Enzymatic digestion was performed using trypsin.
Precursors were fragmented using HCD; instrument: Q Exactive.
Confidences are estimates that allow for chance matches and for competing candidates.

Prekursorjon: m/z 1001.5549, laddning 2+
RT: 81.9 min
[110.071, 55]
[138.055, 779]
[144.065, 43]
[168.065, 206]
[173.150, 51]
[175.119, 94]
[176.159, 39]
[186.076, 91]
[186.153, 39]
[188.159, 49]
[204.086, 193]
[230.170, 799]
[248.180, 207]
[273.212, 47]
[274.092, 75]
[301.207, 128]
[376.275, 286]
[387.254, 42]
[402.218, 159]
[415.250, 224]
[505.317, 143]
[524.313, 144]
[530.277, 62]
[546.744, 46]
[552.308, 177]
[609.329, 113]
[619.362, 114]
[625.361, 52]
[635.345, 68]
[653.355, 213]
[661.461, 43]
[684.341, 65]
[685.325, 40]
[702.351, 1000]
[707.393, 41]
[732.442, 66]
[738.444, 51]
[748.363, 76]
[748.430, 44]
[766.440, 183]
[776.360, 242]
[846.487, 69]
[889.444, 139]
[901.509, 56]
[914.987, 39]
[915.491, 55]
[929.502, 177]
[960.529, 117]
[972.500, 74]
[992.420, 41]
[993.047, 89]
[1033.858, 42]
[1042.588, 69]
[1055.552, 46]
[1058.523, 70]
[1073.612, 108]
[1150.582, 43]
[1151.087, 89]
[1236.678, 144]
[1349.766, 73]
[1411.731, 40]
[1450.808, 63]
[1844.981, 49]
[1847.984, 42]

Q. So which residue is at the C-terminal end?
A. K = lysine.

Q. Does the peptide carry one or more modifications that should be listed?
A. Yes, this peptide has a TMT 6/10/11-plex tag on the N-terminus and a TMT 6/10/11-plex tag on K13.

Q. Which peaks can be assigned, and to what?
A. 376.275 (y1 +K[TMT6plex]) | 505.317 (y2 +E) | 619.362 (y3 +N) | 732.442 (y4 +L) | 846.487 (y5 +N) | 960.529 (y6 +N) | 1073.612 (y7 +I) | 1236.678 (y8 +Y) | 1349.766 (y9 +I) | 1450.808 (y10 +T) | 301.207 (b1 +[TMT6plex]-A) | 415.250 (b2 +N) | 552.308 (b3 +H) | 653.355 (b4 +T) | 766.440 (b5 +I) | 929.502 (b6 +Y) | 1042.588 (b7 +I) | 635.345 (b4-18) | 748.430 (b5-18) | 273.212 (a1) | 387.254 (a2) | 524.313 (a3) | 625.361 (a4) | 738.444 (a5) | 901.509 (a6) | 993.047 (precursor-17^2) | 110.071 (imm. H) | 230.170 (cleaved tag)

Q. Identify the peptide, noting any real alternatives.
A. [TMT6plex]-ANHTIYINNLNEK[TMT6plex] [firm, 99%]

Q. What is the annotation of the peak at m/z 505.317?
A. m/z 505.317 is y2: the last 2 residues (EK), charge 1+.

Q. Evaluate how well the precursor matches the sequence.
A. Computed m/z 1001.5597, giving -4.8 ppm error.